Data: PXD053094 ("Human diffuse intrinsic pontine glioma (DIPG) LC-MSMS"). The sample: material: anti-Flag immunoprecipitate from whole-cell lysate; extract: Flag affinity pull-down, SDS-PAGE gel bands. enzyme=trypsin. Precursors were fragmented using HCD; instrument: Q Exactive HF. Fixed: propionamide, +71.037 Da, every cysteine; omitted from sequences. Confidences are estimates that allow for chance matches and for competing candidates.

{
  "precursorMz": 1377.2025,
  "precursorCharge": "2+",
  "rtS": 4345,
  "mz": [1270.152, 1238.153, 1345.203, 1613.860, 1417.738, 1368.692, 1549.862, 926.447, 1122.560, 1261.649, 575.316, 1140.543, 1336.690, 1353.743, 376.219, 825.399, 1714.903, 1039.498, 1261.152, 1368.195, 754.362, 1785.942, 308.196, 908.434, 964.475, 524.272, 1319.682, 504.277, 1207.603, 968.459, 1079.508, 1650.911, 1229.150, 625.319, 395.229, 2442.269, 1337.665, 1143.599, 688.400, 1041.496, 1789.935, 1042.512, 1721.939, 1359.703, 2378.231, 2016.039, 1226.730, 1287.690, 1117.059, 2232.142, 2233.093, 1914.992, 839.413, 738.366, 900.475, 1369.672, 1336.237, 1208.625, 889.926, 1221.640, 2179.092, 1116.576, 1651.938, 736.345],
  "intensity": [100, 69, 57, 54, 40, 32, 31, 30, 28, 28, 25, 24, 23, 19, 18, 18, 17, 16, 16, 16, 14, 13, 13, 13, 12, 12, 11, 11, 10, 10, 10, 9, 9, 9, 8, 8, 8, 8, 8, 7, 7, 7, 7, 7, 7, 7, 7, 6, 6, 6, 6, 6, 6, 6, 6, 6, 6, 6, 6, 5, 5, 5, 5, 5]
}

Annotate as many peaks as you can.
y3 +TQK 376.219
y4 +Q 504.277
y5 +A 575.316
y6 +I 688.400
y8 +M[+15.9949]E 964.475
y9 +D 1079.508
y10 +K 1207.603
y12 +PI 1417.738
y14 +PV 1613.860
y15 +T 1714.903
y16 +A 1785.942
y17 +E 1914.992
y18 +T 2016.039
y22 2442.269
y22^2+ 1221.640
y23^2+ +P 1270.152
y24^2+ +V 1319.682
b7 738.366
b8 +T 839.413
b9 +E 968.459
b10 +A 1039.498
b11 +T 1140.543
b17 1789.935
b20 +M[+15.9949]EI 2179.092
y8-CH4SO 900.475
y10-CH4SO 1143.599
y12-CH4SO 1353.743
y14-CH4SO 1549.862
y15-CH4SO 1650.911
y16-CH4SO 1721.939
y23-CH4SO^2+ 1238.153
y23-H2O^2+ 1261.152
y23-NH3^2+ 1261.649
y24-CH4SO^2+ 1287.690
b21-NH3 2233.093
b21-NH3^2+ 1117.059
precursor-CH4SO^2+ 1345.203
precursor-H2O^2+ 1368.195
precursor-NH3^2+ 1368.692
PPL internal 308.196
PPLS internal 395.229
PPLSE internal 524.272
PPLSET internal 625.319

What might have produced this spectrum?
#1 DVPPLSETEATPVPIKDM[+15.9949]EIAQTQK (confidence 0.99)